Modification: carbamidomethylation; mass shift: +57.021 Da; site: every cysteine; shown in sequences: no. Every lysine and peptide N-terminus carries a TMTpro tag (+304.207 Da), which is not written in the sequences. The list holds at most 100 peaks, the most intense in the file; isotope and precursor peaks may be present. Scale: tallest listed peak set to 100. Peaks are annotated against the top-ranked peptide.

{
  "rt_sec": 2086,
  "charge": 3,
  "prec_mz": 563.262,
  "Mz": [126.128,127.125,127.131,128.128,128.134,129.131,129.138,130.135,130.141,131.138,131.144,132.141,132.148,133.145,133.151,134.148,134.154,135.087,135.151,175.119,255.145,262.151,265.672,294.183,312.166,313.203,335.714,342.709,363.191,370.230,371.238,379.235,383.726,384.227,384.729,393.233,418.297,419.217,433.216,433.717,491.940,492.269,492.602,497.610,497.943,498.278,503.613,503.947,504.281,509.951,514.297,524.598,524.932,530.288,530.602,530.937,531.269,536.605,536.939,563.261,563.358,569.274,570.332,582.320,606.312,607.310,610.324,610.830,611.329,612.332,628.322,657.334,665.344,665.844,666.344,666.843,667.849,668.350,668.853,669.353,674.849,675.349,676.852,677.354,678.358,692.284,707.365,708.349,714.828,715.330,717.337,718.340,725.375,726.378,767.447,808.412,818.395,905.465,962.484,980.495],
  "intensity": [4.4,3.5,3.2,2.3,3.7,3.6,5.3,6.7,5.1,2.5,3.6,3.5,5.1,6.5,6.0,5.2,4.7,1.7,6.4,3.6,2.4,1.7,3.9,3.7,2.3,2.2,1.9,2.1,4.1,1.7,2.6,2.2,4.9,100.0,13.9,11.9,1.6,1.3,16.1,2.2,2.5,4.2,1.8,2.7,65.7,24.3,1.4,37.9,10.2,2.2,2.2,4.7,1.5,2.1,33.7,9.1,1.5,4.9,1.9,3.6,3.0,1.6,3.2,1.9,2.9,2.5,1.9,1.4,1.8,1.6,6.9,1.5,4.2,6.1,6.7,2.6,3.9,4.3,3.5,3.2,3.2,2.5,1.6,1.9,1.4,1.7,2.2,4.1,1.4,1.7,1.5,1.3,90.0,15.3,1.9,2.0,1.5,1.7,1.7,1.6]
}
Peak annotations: 175.119 (y(1) +R), 725.375 (y(7)), 363.191 (y(7)^2), 255.145 (y(2)-NH3), 312.166 (y(3)-NH3), 708.349 (y(7)-NH3), 808.412 (y(8)-H3PO4), 905.465 (y(9)-H3PO4), 265.672 (b(2)-H3PO4^2), 294.183 (b(3)-H3PO4^2), 342.709 (b(4)-H3PO4^2), 433.216 (b(5)-H3PO4^2), 962.484 (b(6)-H3PO4), 657.334 (a(3)), 530.602 (p-H3PO4^3), 563.261 (p^3), 126.128 (reporter), 127.125 (reporter), 127.131 (reporter), 128.128 (reporter), 128.134 (reporter), 129.131 (reporter), 129.138 (reporter), 130.135 (reporter), 130.141 (reporter), 131.138 (reporter), 131.144 (reporter), 132.141 (reporter), 132.148 (reporter), 133.145 (reporter), 133.151 (reporter), 134.148 (reporter), 134.154 (reporter), 135.151 (reporter), 433.717 (b(5)-H3PO4^2 isotope), 530.937 (p-H3PO4^3 isotope), 531.269 (p-H3PO4^3 2nd isotope), 726.378 (y(7) isotope)
Assignment: S[+79.9663]RGPT[+79.9663]PPAMGPR, 99%
Theoretical neutral mass: 1686.7639 Da
Matched intensity: 41%
Organism: Homo sapiens

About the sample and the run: The sample originates from Homo sapiens. SDS lysis, reduction/alkylation, methanol/chloroform precipitation, Lys-C/trypsin digestion, Fe-NTA phosphopeptide enrichment, TMTpro 18plex labelling, high-pH reversed-phase fractionation into 24 fractions, LC-MS/MS on Orbitrap Ascend. The sample: run type: fraction series; extract: Fe-NTA phosphopeptide enrichment; fraction: 7. Digestion enzyme: trypsin. Fragmentation by HCD; spectra measured on Orbitrap Ascend.